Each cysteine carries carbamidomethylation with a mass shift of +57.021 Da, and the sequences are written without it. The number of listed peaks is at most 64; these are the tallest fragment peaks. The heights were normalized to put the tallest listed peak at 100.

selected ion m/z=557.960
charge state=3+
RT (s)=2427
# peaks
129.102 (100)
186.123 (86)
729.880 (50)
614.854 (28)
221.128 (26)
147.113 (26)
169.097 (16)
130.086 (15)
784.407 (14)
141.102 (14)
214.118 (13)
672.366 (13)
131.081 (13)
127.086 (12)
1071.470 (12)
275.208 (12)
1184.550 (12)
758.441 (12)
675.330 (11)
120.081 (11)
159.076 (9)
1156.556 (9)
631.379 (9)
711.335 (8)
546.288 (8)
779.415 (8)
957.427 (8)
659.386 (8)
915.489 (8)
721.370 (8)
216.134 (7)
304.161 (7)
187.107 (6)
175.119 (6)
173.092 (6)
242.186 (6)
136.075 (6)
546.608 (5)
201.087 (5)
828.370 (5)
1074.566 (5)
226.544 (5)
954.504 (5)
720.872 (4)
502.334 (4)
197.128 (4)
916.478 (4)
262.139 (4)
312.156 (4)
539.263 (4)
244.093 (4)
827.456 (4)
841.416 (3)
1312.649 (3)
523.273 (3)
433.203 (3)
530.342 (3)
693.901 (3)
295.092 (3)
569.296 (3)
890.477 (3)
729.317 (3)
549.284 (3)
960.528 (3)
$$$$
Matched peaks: y1-H2O+ 129.102 | y1-NH3+ 130.086 | y1+ 147.113 | a2+ 186.123 | b2+ 214.118 | y2+ 275.208 | y4+ 502.334 | y10++ 614.854 | y5+ 631.379 | y11++ 672.366 | y12-H2O++ 720.872 | y12-NH3++ 721.370 | y12++ 729.880 | y13++ 779.415
Possible sequences:
1. NVDDVRNEVENLKK (99%)
PTMs: none; Formula: C69H118N22O26; Calculated mass: 1670.8588 Da; Share of listed intensity explained: 52%; Bond coverage: 8 of 13; Organism: Fervidobacterium pennivorans; Precursor neutral mass: 1670.858 Da; Residues the ladder does not order: V5-V9, N11-L12

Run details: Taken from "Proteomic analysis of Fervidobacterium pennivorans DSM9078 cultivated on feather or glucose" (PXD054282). The analysed material came from Fervidobacterium pennivorans DSM 9078. The sample: strain: DSM 9078; genome: CP003260. The protease used was trypsin. The instrument used was Orbitrap Exploris 480.